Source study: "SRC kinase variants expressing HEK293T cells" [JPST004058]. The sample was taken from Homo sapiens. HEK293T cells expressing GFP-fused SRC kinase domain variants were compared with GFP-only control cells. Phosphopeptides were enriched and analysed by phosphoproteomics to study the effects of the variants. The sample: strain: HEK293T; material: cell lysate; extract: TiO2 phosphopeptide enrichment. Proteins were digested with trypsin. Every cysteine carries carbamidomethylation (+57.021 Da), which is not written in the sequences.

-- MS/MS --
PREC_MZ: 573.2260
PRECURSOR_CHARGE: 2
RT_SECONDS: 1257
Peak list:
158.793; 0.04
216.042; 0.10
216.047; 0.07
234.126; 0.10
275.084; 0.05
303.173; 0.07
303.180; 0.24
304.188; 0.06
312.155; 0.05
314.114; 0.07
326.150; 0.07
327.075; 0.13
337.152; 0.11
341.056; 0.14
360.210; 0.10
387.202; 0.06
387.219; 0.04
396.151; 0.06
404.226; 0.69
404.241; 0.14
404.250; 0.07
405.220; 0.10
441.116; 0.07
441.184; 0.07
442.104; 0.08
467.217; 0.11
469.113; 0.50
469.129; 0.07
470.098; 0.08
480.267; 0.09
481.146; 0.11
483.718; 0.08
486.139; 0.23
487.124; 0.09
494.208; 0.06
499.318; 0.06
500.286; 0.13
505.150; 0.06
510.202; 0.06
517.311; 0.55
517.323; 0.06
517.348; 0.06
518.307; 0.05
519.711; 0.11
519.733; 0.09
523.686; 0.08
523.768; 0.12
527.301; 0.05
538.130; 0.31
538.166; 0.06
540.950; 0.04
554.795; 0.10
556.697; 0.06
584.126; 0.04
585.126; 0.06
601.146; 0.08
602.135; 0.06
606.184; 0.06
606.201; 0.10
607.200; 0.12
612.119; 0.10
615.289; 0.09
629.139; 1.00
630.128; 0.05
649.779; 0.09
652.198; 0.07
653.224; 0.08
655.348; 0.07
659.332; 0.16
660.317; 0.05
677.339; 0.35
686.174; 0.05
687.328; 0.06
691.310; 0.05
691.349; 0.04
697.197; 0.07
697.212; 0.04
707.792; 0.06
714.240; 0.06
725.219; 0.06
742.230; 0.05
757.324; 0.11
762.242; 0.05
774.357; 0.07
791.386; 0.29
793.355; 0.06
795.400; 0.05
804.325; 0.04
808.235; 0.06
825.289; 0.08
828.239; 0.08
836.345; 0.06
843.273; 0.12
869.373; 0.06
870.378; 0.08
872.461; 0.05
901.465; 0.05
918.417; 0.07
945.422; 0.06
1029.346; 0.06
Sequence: (pyro)-QY(ph)NCLTQR
Probability: 99%
Alternatives: none close
PTMs: cyclisation to pyroglutamate on the N-terminus and phosphorylation on Y2; Elemental formula: C44H69N14O18PS; Calculated mass: 1144.4373 Da; Explained intensity: 43%; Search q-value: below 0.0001; Source protein: Probable U3 small nucleolar RNA-associated protein 11 (UTP11, Q9Y3A2); Location: 198-205; Protein's organism: Homo sapiens; Precursor neutral mass: 1144.437 Da; Stretches of unproven order: Q1-Y2, Q7-R8
Ions assigned: 629.139: b4; 404.226: y3; 517.311: y4; 469.113: b3; 677.339: y5; 791.386: y6; 303.180: y2; 659.332: y5-H2O; 500.286: y4-NH3; 327.075: a2; 843.273: b6; 612.119: b4-NH3; 216.042: immonium Y(ph); 601.146: a4; 441.116: a3; 774.357: y6-NH3; 387.202: y3-NH3; 742.230: b5; 660.317: y5-NH3